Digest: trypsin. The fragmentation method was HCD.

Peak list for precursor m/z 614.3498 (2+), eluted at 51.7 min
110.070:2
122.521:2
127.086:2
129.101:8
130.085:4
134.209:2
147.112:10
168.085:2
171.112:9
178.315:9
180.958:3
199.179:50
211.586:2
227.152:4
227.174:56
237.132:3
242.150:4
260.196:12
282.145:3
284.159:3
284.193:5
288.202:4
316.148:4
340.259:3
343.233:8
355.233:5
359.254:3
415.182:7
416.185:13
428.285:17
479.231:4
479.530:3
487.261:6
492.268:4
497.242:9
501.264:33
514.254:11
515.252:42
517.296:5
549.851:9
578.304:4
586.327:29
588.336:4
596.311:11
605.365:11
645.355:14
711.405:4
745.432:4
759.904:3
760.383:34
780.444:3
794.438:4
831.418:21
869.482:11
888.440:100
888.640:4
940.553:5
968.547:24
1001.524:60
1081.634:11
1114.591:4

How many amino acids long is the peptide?
Its length is 13 residues.

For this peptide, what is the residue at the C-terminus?
Lysine (K).

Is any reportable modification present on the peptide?
Modifications to report: none.

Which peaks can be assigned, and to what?
147.11 (y1 +K) | 343.23 (y3 +PV) | 517.30 (y5 +SS) | 588.34 (y6 +A) | 645.36 (y7 +G) | 760.38 (y8 +D) | 831.42 (y9 +A) | 888.44 (y10 +G) | 1001.52 (y11 +I) | 501.26 (y11++) | 227.17 (b2 +LL) | 340.26 (b3 +I) | 711.41 (b8) | 129.10 (y1-H2O) | 130.09 (y1-NH3) | 199.18 (a2) | 171.11 (int IG) | 242.15 (int IGA) | 284.16 (int SPV) | 284.19 (int LIG) | 355.23 (int LIGA)

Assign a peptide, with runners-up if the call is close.
LLIGADGASSPVK (prob. 99%)

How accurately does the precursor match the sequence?
The error is -1.6 ppm, given a calculated m/z of 614.3508.

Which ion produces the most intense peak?
m/z 888.440 is y10: the last 10 residues (GADGASSPVK), charge 1+.

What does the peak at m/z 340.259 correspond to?
The ion b3 gives the peak at m/z 340.259; it corresponds to the first 3 residues (LLI), charge 1+.

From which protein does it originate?
Ubiquinone biosynthesis monooxygenase COQ6, mitochondrial (COQ6, A0A061ARR4, Rhodotorula toruloides), residues 254 to 266 (other genes whose proteins hold it: 1).